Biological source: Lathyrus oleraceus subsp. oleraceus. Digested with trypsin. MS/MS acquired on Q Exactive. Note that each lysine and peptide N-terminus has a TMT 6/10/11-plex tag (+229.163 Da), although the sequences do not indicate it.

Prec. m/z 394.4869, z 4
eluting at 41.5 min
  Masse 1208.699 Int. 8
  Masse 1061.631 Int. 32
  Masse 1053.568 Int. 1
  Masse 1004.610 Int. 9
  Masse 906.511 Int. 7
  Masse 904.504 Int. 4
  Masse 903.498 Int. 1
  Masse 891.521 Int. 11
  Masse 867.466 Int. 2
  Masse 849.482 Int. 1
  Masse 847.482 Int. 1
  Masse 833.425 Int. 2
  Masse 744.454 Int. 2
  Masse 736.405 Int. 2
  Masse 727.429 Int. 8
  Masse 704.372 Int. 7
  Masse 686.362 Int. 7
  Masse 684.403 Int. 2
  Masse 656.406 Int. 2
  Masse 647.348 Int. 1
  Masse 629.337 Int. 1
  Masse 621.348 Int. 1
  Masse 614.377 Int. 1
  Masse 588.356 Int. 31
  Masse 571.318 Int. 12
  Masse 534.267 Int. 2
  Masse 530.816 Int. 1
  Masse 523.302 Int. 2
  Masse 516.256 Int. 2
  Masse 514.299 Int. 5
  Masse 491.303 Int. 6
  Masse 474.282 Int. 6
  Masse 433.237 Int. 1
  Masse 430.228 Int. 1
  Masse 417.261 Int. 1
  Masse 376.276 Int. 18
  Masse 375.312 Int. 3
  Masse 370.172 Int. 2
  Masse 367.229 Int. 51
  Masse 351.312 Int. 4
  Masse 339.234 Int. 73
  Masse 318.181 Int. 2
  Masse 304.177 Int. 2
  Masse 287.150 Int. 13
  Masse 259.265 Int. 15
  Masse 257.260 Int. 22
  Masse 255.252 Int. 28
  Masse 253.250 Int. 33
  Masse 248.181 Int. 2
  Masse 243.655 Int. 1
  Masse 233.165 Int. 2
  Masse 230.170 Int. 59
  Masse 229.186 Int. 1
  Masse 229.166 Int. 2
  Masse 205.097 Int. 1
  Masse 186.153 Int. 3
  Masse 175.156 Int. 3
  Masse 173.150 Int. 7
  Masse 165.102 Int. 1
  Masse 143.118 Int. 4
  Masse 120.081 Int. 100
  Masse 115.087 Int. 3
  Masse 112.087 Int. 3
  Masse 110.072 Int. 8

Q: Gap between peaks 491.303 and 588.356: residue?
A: The gap equals 97.053 and corresponds to proline (P), which has a residue mass of 97.053.

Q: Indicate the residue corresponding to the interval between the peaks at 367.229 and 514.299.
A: Observed 147.070, residue mass 147.068, matched to phenylalanine (F).

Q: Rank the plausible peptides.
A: HFGLFRPDK (confidence 99%)

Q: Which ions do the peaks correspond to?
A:
- 120.081: imm. F
- 339.234: a(1)+
- 230.170: intact tag
- 367.229: b(1)+
- 1061.631: y(7)+
- 588.356: y(3)+
- 376.276: y(1)+
- 571.318: b(3)+
- 891.521: y(5)+
- 1004.610: y(6)+
- 110.072: imm. H
- 727.429: y(4)-NH3+
- 1208.699: y(8)+
- 491.303: y(2)+
- 474.282: int GLFR
- 514.299: b(2)+
- 112.087: imm. R-NH3
- 684.403: b(4)+
- 744.454: y(4)+
- 304.177: int FR
- 656.406: a(4)+
- 318.181: int FGL
- 516.256: int FRPD
- 205.097: int FG
- 417.261: int LFR

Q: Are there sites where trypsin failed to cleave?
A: Missed cleavages: none.